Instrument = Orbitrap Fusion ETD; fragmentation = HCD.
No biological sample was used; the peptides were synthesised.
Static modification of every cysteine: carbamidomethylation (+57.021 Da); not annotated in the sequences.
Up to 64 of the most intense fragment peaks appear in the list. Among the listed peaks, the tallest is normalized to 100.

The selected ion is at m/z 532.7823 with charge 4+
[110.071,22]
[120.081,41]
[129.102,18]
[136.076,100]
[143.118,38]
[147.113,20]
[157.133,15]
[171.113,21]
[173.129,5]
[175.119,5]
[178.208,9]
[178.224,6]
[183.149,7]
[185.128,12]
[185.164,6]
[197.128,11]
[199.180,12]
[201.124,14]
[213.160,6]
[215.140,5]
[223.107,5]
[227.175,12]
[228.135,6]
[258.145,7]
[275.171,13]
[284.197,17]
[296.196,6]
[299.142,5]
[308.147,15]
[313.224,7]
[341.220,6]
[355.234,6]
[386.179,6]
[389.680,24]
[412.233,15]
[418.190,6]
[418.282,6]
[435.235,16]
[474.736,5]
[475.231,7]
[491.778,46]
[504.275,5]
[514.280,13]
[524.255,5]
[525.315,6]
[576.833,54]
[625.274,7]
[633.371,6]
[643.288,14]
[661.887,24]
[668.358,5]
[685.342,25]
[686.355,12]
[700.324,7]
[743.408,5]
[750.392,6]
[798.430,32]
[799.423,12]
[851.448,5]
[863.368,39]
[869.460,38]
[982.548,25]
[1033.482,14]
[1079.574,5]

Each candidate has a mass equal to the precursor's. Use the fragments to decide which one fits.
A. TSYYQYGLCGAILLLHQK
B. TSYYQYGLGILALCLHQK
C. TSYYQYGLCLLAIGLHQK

B fits best. Matched b and y ions by option: 10 for A, 17 for B and 10 for C.

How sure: 0.90
Peak assignments: 110.071 -> imm(H), 129.102 -> y1-H2O+, 136.076 -> imm(Y), 143.118 -> internal GL-CO, 147.113 -> y1+, 157.133 -> internal LA-CO, 171.113 -> internal GL, 185.128 -> internal LA, 199.180 -> internal IL-CO, 227.175 -> internal IL, 228.135 -> internal GLG, 258.145 -> y2-NH3+, 275.171 -> y2+, 284.197 -> internal LGI, 341.220 -> internal GLGI, 355.234 -> internal GILA, 412.233 -> y3+, 435.235 -> y7++, 491.778 -> y8++, 525.315 -> y4+, 576.833 -> y10++, 625.274 -> b5-H2O+, 633.371 -> y11++, 643.288 -> b5+, 661.887 -> y12++, 685.342 -> y5+, 686.355 -> y5+ isotope, 743.408 -> y13++, 798.430 -> y6+, 799.423 -> y6+ isotope, 863.368 -> b7+, 869.460 -> y7+, 982.548 -> y8+, 1033.482 -> b9+